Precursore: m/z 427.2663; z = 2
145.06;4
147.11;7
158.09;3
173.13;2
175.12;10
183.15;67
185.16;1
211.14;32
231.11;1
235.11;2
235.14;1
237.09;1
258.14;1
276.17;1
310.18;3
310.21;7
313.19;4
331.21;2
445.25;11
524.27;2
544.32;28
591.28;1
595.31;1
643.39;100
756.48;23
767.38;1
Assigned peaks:
  175.12 y1 +R
  331.21 y3 +VG
  445.25 y4 +N
  544.32 y5 +V
  643.39 y6 +V
  756.48 y7 +I
  211.14 b2 +PI
  310.21 b3 +V
  158.09 y1-NH3
  183.15 a2
  313.19 internal VVN
Top hit: PIVVNVGR [99%]
Precursor mass error: -0.1 ppm
Backbone bonds with an ion: 6 of 7
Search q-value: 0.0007
Measured neutral mass: 852.518 Da
Order not fixed by the main ion series: V6-G7

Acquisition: Derived from Caenorhabditis elegans. Conditions of this sample: material: whole worm lysate, RNA bait pulldown; time: gravid adult; medium: NGM plates with E. coli HB101. Proteolysis: trypsin. Source instrument: Q Exactive. Fragments with a clear isotope pattern were recalculated as singly charged ions.